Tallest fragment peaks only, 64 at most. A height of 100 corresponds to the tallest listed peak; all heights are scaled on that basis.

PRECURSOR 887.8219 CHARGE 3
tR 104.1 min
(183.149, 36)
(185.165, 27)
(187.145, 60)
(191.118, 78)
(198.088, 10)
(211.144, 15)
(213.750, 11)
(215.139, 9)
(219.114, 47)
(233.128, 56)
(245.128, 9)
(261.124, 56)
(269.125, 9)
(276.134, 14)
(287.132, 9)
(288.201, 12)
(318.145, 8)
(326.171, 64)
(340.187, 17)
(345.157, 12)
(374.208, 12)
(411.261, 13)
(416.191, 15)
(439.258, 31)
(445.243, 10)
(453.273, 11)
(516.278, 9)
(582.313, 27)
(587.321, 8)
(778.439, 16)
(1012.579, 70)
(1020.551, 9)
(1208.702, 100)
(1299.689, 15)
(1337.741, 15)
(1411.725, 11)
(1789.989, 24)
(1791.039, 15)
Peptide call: AFGSAPIDLPLELEPVPGAEKLELR (probable)
Mods: none
Theoretical neutral mass: 2660.4425 Da
Error: +0.5 ppm
Matched intensity: 55%
Bond coverage: 7 of 24
Fragment ions: 191.118: a2, 219.114: b2, 276.134: b3, 288.201: y2, 326.171: int. PID, 340.187: int. PLE, 345.157: b4-H2O, 416.191: b5-H2O, 439.258: int. PIDL, 453.273: int. LPLE, 582.313: int. PLELE, 1012.579: y9, 1208.702: y11, 1337.741: y12, 1789.989: y16

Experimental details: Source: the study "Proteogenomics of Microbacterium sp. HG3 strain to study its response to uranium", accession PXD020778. The sample was obtained from Microbacterium sp. Sample details: strain: HG3. Protease used: trypsin. Mass spectrometer: Q Exactive HF.